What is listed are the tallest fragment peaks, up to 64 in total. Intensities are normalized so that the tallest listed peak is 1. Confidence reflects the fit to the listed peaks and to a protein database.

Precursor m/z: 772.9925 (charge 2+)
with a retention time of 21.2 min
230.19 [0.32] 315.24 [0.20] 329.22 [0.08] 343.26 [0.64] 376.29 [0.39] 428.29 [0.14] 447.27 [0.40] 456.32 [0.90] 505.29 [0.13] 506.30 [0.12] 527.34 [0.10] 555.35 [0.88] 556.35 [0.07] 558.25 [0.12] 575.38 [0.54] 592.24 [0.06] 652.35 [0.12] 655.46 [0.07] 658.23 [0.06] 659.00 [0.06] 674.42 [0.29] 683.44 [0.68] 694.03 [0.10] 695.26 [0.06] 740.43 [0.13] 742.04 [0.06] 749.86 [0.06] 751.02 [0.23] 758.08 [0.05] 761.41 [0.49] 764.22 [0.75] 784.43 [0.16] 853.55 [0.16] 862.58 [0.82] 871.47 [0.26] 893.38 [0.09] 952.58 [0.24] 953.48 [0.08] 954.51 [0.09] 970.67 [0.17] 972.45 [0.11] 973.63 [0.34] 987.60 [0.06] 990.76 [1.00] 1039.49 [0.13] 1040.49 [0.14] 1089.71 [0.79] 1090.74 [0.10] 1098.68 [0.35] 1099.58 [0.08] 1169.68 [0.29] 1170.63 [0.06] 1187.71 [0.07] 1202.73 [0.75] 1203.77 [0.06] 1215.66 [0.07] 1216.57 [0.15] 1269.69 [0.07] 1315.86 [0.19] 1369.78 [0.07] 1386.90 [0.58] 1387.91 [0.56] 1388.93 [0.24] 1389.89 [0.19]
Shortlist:
#1 (+229.16)-LLVQTSVQAK(+229.16)	99%
Precursor error: +0.1 ppm
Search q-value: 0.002
Precursor neutral mass: 1543.970 Da
Ions assigned:
230.19 [0.32][?] 315.24 [0.20][a1+] 329.22 [0.08][?] 343.26 [0.64][b1+] 376.29 [0.39][y1+] 428.29 [0.14][a2+] 447.27 [0.40][y2+] 456.32 [0.90][b2+] 505.29 [0.13][?] 506.30 [0.12][?] 527.34 [0.10][a3+] 555.35 [0.88][b3+] 556.35 [0.07][b3+ isotope] 558.25 [0.12][y3-NH3+] 575.38 [0.54][y3+] 592.24 [0.06][?] 652.35 [0.12][?] 655.46 [0.07][a4+] 658.23 [0.06][?] 659.00 [0.06][?] 674.42 [0.29][y4+] 683.44 [0.68][b4+] 694.03 [0.10][?] 695.26 [0.06][?] 740.43 [0.13][?] 742.04 [0.06][?] 749.86 [0.06][?] 751.02 [0.23][?] 758.08 [0.05][?] 761.41 [0.49][y5+] 764.22 [0.75][parent-H2O++] 784.43 [0.16][b5+] 853.55 [0.16][b6-H2O+] 862.58 [0.82][y6+] 871.47 [0.26][b6+] 893.38 [0.09][?] 952.58 [0.24][b7-H2O+] 953.48 [0.08][?] 954.51 [0.09][?] 970.67 [0.17][b7+] 972.45 [0.11][?] 973.63 [0.34][?] 987.60 [0.06][?] 990.76 [1.00][y7+] 1039.49 [0.13][?] 1040.49 [0.14][?] 1089.71 [0.79][y8+] 1090.74 [0.10][y8+ isotope] 1098.68 [0.35][b8+] 1099.58 [0.08][b8+ isotope] 1169.68 [0.29][b9+] 1170.63 [0.06][b9+ isotope] 1187.71 [0.07][?] 1202.73 [0.75][y9+] 1203.77 [0.06][y9+ isotope] 1215.66 [0.07][?] 1216.57 [0.15][?] 1269.69 [0.07][?] 1315.86 [0.19][?] 1369.78 [0.07][?] 1386.90 [0.58][?] 1387.91 [0.56][?] 1388.93 [0.24][?] 1389.89 [0.19][?]

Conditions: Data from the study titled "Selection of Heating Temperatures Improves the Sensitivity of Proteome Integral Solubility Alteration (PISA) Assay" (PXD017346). The analysed material came from Homo sapiens. The sample: material: cell line lysate. Enzyme: trypsin. MS2 spectra: CID, acquired on Orbitrap Fusion. Fragment tolerance: 0.5 m/z.